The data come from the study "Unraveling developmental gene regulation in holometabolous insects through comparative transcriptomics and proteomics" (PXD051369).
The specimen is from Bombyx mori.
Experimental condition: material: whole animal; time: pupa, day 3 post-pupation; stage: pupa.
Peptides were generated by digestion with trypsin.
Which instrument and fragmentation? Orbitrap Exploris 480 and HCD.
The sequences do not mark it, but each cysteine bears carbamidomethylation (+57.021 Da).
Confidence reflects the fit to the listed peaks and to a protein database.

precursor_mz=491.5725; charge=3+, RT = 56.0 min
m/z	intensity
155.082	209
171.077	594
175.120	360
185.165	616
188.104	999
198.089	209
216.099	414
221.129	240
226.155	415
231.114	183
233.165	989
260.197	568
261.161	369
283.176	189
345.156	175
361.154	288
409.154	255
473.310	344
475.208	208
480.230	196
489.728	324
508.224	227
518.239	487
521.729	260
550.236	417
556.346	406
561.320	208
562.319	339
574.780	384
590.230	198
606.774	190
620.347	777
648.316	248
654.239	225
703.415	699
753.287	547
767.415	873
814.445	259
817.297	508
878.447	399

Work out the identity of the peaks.
175.120: y1 | 654.239: y5 | 817.297: y6 | 409.154: y6²⁺ | 521.729: y8²⁺ | 550.236: y9²⁺ | 606.774: y10²⁺ | 261.161: b2 | 475.208: y4-CH4SO | 489.728: y8-CH4SO²⁺ | 518.239: y9-CH4SO²⁺ | 574.780: y10-CH4SO²⁺ | 233.165: a2 | 283.176: int GPK

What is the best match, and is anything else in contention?
IFLGPKYDCM[+15.9949]GR (prob. 0.99)